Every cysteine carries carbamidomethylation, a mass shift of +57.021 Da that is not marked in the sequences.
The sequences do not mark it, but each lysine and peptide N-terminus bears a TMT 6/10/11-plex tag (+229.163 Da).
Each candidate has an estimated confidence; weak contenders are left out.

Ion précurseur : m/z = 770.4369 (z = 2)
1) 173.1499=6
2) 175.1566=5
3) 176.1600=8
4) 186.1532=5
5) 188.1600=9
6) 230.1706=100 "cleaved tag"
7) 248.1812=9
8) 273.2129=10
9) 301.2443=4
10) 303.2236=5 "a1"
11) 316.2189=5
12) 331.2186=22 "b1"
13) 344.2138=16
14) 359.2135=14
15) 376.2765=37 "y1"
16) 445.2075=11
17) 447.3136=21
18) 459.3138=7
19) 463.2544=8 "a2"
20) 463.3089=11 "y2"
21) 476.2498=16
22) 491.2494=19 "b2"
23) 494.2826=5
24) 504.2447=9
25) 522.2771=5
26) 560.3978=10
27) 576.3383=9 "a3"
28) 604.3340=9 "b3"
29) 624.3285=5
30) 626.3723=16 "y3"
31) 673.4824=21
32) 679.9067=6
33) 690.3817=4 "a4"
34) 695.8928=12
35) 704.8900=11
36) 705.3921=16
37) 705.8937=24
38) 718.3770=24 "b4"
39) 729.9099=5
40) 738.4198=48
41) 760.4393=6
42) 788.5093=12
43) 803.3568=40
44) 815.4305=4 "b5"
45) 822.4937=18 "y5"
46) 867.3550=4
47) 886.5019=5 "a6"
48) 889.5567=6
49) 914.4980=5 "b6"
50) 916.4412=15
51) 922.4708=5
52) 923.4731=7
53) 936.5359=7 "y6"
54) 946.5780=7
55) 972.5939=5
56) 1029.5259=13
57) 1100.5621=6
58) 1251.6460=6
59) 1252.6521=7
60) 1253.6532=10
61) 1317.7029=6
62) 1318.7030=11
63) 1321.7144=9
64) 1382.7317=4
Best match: TCINPVYSK, probability 99%
Calculated monoisotopic mass: 1538.8532 Da; Matched intensity: 38%; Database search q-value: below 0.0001

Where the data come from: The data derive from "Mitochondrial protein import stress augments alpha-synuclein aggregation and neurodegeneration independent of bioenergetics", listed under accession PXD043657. The specimen is from Mus musculus. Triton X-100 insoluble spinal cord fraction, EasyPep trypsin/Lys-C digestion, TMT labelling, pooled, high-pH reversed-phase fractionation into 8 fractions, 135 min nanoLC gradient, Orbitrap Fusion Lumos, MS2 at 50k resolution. Digestion protease: trypsin. These spectra were measured on Orbitrap Fusion Lumos.